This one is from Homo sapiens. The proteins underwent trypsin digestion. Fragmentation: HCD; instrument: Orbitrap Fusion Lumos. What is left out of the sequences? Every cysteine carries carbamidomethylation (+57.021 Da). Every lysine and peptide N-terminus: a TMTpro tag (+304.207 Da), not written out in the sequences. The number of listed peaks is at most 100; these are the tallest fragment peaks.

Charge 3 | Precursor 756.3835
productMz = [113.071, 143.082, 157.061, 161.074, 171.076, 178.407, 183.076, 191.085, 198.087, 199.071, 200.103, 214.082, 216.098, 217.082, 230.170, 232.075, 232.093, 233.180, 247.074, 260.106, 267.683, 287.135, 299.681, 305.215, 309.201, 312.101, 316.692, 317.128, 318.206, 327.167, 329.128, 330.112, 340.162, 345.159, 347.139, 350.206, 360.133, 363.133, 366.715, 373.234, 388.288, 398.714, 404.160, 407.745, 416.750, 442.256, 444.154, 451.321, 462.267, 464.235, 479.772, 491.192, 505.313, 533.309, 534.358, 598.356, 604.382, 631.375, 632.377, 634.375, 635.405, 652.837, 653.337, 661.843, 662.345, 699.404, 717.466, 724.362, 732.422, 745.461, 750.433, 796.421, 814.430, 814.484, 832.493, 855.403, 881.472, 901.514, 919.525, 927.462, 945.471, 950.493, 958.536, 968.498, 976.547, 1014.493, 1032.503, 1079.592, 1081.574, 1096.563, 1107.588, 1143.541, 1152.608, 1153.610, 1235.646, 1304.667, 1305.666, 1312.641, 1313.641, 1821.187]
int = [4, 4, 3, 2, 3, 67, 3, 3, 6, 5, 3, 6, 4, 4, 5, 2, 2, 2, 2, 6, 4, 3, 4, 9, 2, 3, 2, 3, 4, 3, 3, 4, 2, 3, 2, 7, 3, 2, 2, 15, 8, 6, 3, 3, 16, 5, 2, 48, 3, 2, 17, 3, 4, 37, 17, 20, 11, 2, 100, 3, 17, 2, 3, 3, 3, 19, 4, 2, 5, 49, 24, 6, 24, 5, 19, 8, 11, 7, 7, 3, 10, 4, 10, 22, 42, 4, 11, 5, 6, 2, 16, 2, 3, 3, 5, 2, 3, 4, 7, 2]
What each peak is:
632.377	b3
745.461	b4
451.321	y1
976.547	b7
533.309	b2
814.430	y4
750.433	y4-CH4SO
598.356	y2
832.493	b5
699.404	y3
635.405	y3-CH4SO
534.358	y2-CH4SO
1107.588	b8
1032.503	y6
604.382	a3
881.472	y5-CH4SO
958.536	b7-H2O
945.471	y5
305.215	whole tag
901.514	b6-H2O
919.525	b6
350.206	y3^2+
214.082	int(SSG-H2O)
198.087	int(QS-H2O)
260.106	int(MQ)
796.421	y4-H2O
398.714	y4-H2O^2+
814.484	b5-H2O
199.071	int(DT-H2O)
1235.646	b9
1079.592	a8
267.683	y2-CH4SO^2+
299.681	y2^2+
217.082	int(DT)
505.313	a2
216.098	int(QS)
1014.493	y6-H2O
318.206	y3-CH4SO^2+
717.466	a4
404.160	int(SGMQ)
329.128	int(MQS-H2O)
317.128	int(GMQ)
927.462	y5-H2O
1305.666	b10-H2O 13C
1143.541	y7-NH3
464.235	y5-H2O^2+
363.133	int(SSGM)
1096.563	y7-CH4SO
347.139	int(MQS)
1304.667	b10-H2O
232.093	int(SSG)
247.074	int(MD)
Putative peptide: PMVISSGMQSMDTM[+15.9949]K
Probability: 0.99
PTMs: oxidation on M14
Chemical formula: C82[13C]14H165N19[15N]4O30S4
Monoisotopic mass: 2266.1327 Da
Backbone bonds with an ion: 13 of 14
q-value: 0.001
Protein's organism: Homo sapiens
Residues the ladder does not order: P1-M2